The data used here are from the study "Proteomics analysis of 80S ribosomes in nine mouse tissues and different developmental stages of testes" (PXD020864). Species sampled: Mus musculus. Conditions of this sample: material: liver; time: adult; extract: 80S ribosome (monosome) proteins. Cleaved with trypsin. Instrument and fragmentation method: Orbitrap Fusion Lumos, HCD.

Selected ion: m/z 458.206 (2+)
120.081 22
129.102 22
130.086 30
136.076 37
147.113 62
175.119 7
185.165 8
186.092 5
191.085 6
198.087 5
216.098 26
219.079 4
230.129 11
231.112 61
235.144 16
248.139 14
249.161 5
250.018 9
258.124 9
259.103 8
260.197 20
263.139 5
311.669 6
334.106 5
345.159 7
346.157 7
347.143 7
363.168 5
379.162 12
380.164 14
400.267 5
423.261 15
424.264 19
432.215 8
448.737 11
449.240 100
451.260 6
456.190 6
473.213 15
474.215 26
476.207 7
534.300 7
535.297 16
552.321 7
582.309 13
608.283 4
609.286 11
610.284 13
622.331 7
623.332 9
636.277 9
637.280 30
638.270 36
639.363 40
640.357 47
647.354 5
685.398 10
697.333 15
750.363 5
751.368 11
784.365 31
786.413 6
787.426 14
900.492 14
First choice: MSDMIYR
Confidence in the match: 90%
Calculated mass: 914.3990 Da; Backbone bonds with an ion: 4 of 6; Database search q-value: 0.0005; Order not shown by the fragments: M4-Y6
Peaks accounted for:
  136.076 imm. Y
  784.365 y6
  697.333 y5
  582.309 y4
  175.119 y1
  191.085 a2
  334.106 b3
  219.079 b2